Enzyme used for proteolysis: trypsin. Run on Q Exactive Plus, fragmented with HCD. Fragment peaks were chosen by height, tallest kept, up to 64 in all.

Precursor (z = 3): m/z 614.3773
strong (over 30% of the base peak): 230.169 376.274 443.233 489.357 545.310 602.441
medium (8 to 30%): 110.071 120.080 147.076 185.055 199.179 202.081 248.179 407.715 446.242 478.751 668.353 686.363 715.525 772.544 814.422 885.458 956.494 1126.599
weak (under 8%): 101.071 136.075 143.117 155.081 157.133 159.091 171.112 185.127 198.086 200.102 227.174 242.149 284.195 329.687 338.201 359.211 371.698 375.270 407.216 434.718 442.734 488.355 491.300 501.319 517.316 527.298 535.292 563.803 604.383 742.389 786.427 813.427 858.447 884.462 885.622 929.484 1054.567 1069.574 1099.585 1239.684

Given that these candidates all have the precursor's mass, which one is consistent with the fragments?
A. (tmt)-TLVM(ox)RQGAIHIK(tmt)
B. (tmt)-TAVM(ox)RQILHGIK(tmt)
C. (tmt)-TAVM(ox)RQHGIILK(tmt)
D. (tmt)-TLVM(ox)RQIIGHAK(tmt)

C

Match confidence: confident
Peak identities:
| m/z | ion |
|---|---|
| 376.274 | y1 |
| 489.357 | y2 |
| 602.441 | y3 |
| 715.525 | y4 |
| 772.544 | y5 |
| 501.319 | b3 |
| 1069.574 | b7 |
| 535.292 | b7++ |
| 1126.599 | b8 |
| 563.803 | b8++ |
| 1239.684 | b9 |
| 284.195 | int GII |
| 101.071 | immonium Q |
| 110.071 | immonium H |
| 230.169 | cleaved tag |